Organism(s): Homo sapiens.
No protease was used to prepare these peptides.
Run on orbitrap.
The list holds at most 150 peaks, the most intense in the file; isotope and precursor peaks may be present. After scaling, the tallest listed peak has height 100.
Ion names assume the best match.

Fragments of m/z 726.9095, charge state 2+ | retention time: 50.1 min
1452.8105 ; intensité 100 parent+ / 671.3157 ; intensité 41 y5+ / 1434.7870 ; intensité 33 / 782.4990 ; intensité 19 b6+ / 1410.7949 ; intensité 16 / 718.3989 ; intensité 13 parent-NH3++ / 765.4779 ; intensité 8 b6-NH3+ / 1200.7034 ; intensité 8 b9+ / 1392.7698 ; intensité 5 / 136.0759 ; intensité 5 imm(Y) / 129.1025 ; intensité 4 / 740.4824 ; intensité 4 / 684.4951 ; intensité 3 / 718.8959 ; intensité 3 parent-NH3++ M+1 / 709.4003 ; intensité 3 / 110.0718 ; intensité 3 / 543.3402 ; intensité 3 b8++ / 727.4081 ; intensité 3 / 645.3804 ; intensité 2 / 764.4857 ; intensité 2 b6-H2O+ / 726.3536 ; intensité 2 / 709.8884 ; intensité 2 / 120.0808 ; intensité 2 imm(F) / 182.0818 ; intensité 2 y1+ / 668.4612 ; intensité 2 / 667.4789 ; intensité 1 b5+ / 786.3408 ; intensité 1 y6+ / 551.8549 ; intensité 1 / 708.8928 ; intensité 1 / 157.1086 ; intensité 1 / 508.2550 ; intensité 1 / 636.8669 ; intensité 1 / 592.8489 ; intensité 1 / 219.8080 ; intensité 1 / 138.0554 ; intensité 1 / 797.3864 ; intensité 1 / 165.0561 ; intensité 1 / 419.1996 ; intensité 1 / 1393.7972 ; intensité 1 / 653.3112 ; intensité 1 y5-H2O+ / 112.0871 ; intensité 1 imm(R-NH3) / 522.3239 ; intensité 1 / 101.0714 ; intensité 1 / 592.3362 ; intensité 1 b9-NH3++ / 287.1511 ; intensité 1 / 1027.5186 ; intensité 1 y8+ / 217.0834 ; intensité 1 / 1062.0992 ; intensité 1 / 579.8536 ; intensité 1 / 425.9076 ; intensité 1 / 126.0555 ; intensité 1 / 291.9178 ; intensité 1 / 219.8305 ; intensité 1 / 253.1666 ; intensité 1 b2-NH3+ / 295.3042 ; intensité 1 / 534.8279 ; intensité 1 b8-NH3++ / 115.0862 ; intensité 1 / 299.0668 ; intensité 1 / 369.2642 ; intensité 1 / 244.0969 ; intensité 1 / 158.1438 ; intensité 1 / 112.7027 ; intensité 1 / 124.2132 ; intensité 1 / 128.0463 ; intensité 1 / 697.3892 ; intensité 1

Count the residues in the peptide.
Residue count: 11.

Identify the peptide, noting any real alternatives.
RLRLKDFRDAY (prob. 0.99)

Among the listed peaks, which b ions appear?
b5, b6, b8 and b9.